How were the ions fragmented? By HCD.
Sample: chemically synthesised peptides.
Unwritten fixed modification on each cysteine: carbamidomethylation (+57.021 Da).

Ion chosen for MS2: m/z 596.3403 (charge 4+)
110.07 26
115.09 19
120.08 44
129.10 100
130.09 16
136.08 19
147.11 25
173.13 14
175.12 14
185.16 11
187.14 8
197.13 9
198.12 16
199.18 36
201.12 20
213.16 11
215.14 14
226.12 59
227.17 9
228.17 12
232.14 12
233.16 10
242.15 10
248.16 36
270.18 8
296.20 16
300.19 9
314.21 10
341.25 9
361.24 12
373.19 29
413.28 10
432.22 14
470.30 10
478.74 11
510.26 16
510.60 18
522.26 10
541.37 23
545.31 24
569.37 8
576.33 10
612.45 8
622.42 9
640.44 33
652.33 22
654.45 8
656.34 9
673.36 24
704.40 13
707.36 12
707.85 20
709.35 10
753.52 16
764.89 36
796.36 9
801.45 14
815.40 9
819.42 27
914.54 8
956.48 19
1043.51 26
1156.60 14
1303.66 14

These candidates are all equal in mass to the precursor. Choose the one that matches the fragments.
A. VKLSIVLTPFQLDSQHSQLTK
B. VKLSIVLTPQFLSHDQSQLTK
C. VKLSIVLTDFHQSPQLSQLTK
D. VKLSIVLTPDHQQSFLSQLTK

Answer: B

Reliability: high
Peak assignments:
- 110.07: Imm-H
- 120.08: Imm-F
- 129.10: y1-H2O
- 130.09: y1-NH3
- 147.11: y1
- 173.13: int LS-CO
- 185.16: int IV-CO
- 187.14: int LT-CO
- 197.13: int LT-H2O
- 198.12: int PQ-CO
- 201.12: int LS
- 213.16: int IV
- 215.14: int LT
- 226.12: int PQ
- 228.17: b2
- 242.15: int QL
- 248.16: y2
- 296.20: int LSI-H2O
- 300.19: int SIV
- 314.21: int LSI
- 341.25: b3
- 361.24: y3
- 373.19: int PQF
- 413.28: int LSIV
- 478.74: y8++
- 510.26: y13+++
- 510.60: y13+++ iso1
- 522.26: y9++
- 541.37: b5
- 576.33: y5
- 612.45: a6
- 622.42: b6-H2O
- 640.44: b6
- 652.33: y11++
- 704.40: y6
- 707.36: y12-H2O++
- 707.85: y12-NH3++
- 753.52: b7
- 764.89: y13++
- 815.40: y14++
- 819.42: y7
- 956.48: y8
- 1043.51: y9
- 1156.60: y10
- 1303.66: y11